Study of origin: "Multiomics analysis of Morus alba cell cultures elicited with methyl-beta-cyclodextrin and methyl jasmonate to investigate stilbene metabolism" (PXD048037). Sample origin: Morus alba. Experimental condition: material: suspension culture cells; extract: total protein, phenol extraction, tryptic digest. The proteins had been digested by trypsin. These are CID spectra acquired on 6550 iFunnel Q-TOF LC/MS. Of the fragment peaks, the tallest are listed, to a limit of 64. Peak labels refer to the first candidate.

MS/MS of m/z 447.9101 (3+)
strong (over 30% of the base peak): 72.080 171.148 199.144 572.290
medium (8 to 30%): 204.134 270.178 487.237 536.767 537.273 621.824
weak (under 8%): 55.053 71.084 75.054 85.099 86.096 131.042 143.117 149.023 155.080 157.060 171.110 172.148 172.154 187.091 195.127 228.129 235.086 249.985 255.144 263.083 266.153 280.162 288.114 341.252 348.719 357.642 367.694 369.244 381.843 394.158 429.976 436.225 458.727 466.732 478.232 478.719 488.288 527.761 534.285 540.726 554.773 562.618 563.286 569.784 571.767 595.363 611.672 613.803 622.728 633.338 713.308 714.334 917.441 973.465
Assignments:
y2: 204.134
y9²⁺: 458.727
y10: 973.465
y10²⁺: 487.237
y11²⁺: 536.767
y12²⁺: 572.290
y13²⁺: 621.824
b2: 199.144
b3: 270.178
b4: 369.244
y10-H2O²⁺: 478.232
y10-NH3²⁺: 478.719
y11-H2O²⁺: 527.761
y12-H2O²⁺: 563.286
a2: 171.148
a4: 341.252
int(GP): 155.080
imm(V): 72.080
y11²⁺+i: 537.273
Best hit: VVAVGPGATDRDGK, 90%
Modifications: none
Chemical formula: C56H96N18O20
Error: +2.7 ppm
Share of listed intensity explained: 78%
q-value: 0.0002
Neutral mass: 1340.708 Da